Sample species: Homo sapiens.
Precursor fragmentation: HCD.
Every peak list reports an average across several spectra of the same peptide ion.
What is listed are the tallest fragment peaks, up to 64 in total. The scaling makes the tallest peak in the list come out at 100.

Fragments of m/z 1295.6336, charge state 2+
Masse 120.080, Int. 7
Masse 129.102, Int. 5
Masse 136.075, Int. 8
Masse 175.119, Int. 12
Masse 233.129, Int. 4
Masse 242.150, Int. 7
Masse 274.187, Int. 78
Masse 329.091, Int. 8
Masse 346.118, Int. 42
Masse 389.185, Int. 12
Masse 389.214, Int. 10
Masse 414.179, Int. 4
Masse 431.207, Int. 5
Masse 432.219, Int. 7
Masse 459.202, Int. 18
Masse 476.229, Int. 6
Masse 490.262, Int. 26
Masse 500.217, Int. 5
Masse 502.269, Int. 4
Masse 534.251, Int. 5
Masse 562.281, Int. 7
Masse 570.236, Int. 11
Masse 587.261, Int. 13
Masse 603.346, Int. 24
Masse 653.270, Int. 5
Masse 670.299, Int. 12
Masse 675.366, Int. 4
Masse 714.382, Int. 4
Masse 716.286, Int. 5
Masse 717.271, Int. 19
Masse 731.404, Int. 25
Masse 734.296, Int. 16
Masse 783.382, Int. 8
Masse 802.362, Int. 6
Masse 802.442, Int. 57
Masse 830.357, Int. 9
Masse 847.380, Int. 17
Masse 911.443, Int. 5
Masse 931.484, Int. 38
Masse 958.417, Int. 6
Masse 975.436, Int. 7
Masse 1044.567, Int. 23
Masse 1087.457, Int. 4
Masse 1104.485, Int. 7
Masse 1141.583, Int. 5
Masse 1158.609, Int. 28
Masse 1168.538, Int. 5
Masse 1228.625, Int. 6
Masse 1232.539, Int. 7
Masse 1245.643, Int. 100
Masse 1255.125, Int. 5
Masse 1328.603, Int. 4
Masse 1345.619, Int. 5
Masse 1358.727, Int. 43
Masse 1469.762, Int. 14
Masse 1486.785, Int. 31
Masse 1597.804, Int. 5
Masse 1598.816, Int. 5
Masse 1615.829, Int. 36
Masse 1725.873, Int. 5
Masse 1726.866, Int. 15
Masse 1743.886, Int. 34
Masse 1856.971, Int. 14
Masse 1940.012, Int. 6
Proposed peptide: C(+57.02)GQLQM(+15.99)IQEQISNLEAQITDVR, 0.99
PTMs: carbamidomethylation on C1 and oxidation on M6
Formula: C106H180N32O39S2
Theoretical neutral mass: 2589.2527 Da
Explained intensity: 92%
Cleavages seen: 19 of 21
Residues the ladder does not order: C1-Q3
Labelled peaks: 175.119 y1 | 242.150 internal-QL | 274.187 y2 | 329.091 b3-NH3 | 346.118 b3 | 389.185 internal-LQM(+15.99) | 389.214 y3 | 431.207 a4 | 459.202 b4 | 490.262 y4 | 502.269 internal-LQM(+15.99)I | 570.236 b5-NH3 | 587.261 b5 | 603.346 y5 | 670.299 b6-CH4SO | 714.382 y6-NH3 | 716.286 b6-H2O | 717.271 b6-NH3 | 731.404 y6 | 734.296 b6 | 783.382 b7-CH4SO | 802.442 y7 | 830.357 b7-NH3 | 847.380 b7 | 911.443 b8-CH4SO | 931.484 y8 | 958.417 b8-NH3 | 975.436 b8 | 1044.567 y9 | 1087.457 b9-NH3 | 1104.485 b9 | 1141.583 y10-NH3 | 1158.609 y10 | 1168.538 b10-CH4SO | 1228.625 y11-NH3 | 1232.539 b10 | 1245.643 y11 | 1328.603 b11-NH3 | 1345.619 b11 | 1358.727 y12 | 1469.762 y13-NH3 | 1486.785 y13 | 1597.804 y14-H2O | 1598.816 y14-H2O isotope | 1615.829 y14 | 1725.873 y15-H2O | 1726.866 y15-NH3 | 1743.886 y15 | 1856.971 y16 | 1940.012 y17-CH4SO